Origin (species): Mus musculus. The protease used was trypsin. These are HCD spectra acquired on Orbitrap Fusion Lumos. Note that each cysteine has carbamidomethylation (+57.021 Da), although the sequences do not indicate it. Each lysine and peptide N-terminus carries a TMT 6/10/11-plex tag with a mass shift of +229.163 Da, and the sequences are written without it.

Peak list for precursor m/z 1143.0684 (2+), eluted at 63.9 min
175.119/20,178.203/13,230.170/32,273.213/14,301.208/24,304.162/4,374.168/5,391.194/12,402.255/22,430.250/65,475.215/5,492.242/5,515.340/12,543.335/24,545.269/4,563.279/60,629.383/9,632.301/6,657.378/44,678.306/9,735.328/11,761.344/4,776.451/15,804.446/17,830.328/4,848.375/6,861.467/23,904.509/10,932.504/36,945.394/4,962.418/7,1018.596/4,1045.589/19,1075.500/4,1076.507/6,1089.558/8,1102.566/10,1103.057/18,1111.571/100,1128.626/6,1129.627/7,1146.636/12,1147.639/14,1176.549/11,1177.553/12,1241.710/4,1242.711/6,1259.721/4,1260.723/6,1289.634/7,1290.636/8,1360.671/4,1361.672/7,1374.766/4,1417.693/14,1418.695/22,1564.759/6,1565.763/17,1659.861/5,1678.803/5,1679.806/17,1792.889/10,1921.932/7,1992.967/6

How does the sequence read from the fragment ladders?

The precursor ion (m/z 1143.0684, charge 2+) has a neutral mass of 2284.122 Da.

y series, read from the C-terminus, starting from water plus a proton (19.018):
y1 175.119: +156.101 = R
y2 304.162: +129.043 = E
y3 391.194: +87.032 = S
y4 492.242: +101.048 = T
y5 563.279: +71.037 = A
y6 678.306: +115.027 = D
Remainder from the last y ion to MH+: 1606.82 = a stretch that the mass alone does not identify

b ladder, starting at 1.007 for a proton, read from the N-terminus:
b1 301.208: +300.201 = A with the terminal +229.16
b2 430.250: +129.042 = E
b3 543.335: +113.085 = L/I
b4 657.378: +114.043 = N
b5 804.446: +147.068 = F
b6 861.467: +57.021 = G
b7 932.504: +71.037 = A
b8 1045.589: +113.085 = L/I
b9 1146.636: +101.047 = T
b10 1259.721: +113.085 = L/I

The complement of y 678.306 lies 348.11 from b 1259.721: a stretch that the mass alone does not identify

Result: AELNFGALTL<348.11>DATSER, incomplete where a mass is shown. Each L may be isoleucine.

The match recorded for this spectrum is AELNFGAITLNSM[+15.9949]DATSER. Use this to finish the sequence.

NSM[+15.9949] accounts for the 348.11 gap (calc. 348.110).
Its calculated mass is 2284.121 Da, and the precursor gives 2284.122.

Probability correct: 0.99
Fragment assignments: 175.12 (y1); 304.16 (y2); 391.19 (y3); 492.24 (y4); 563.28 (y5); 678.31 (y6); 301.21 (b1); 430.25 (b2); 543.34 (b3); 657.38 (b4); 804.45 (b5); 861.47 (b6); 932.50 (b7); 1045.59 (b8); 1146.64 (b9); 1259.72 (b10); 374.17 (y3-17); 475.22 (y4-17); 545.27 (y5-18); 761.34 (y7-64); 848.38 (y8-64); 962.42 (y9-64); 1075.50 (y10-64); 1176.55 (y11-64); 1289.63 (y12-64); 1360.67 (y13-64); 1417.69 (y14-64); 1564.76 (y15-64); 1678.80 (y16-64); 1128.63 (b9-18); 1241.71 (b10-18); 273.21 (a1); 402.26 (a2); 515.34 (a3); 629.38 (a4); 776.45 (a5); 904.51 (a7); 230.17 (cleaved tag); 1129.63 (b9-18 isotope); 1147.64 (b9 isotope); 1177.55 (y11-64 isotope); 1242.71 (b10-18 isotope); 1260.72 (b10 isotope); 1290.64 (y12-64 isotope); 1361.67 (y13-64 isotope); 1418.70 (y14-64 isotope)